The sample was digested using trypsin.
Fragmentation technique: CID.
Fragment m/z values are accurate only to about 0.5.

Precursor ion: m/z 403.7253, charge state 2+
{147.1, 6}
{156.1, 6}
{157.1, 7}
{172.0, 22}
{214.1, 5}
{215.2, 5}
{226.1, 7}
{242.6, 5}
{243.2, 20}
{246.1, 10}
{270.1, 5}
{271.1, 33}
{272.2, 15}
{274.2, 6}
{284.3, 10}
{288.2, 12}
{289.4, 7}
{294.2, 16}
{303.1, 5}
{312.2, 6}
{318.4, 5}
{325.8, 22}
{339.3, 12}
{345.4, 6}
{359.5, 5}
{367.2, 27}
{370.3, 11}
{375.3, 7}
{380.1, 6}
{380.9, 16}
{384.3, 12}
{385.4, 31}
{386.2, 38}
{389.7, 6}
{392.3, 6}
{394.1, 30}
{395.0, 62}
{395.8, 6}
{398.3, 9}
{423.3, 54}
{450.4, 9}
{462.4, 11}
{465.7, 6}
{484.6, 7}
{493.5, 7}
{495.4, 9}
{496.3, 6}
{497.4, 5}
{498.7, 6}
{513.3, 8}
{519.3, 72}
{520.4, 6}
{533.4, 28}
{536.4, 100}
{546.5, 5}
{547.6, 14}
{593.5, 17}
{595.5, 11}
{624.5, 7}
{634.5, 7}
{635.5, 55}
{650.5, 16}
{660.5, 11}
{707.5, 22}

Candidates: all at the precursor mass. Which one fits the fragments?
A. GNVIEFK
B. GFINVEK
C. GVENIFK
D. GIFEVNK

GNVIEFK, choice A.

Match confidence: 99%
Assignments: 147.1 y1 | 294.2 y2 | 423.3 y3 | 536.4 y4 | 635.5 y5 | 375.3 y6 2+ | 172.0 b2 | 271.1 b3 | 384.3 b4 | 513.3 b5 | 660.5 b6 | 519.3 y4-NH3 | 367.2 b4-NH3 | 243.2 a3 | 395.0 p-H2O 2+ | 520.4 y4-NH3 13C